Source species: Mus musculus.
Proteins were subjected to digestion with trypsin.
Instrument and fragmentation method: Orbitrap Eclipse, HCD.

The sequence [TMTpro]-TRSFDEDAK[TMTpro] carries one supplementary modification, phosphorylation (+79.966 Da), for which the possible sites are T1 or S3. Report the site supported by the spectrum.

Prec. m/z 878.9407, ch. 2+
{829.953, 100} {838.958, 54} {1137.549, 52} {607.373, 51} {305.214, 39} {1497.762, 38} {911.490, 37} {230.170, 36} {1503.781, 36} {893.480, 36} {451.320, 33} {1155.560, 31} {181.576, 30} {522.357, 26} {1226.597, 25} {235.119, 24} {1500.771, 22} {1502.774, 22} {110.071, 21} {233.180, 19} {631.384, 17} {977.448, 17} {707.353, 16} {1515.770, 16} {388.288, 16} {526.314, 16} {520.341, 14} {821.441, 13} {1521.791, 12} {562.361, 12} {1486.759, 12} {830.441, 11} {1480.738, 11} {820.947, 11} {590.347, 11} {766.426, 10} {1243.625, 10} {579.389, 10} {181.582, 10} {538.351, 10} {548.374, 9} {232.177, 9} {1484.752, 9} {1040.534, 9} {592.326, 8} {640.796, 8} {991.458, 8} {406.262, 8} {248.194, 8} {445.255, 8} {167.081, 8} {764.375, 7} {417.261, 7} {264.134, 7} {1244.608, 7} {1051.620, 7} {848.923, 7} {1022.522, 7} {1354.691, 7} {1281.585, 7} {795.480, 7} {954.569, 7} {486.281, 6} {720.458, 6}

The site that agrees with b1+ at 406.262 and b2+ at 562.361 is S3 and not T1. Localized to S3: [TMTpro]-TRS[Phospho]FDEDAK[TMTpro].

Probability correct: 99%
Labelled peaks:
ion	m/z
y1+	451.320
y2+	522.357
y4+	766.426
b1+	406.262
b2+	562.361
b5+	991.458
b3-H3PO4+	631.384
b5-H3PO4+	893.480
b6-H3PO4+	1022.522
b7-H3PO4+	1137.549
p-H3PO4++	829.953
whole tag	305.214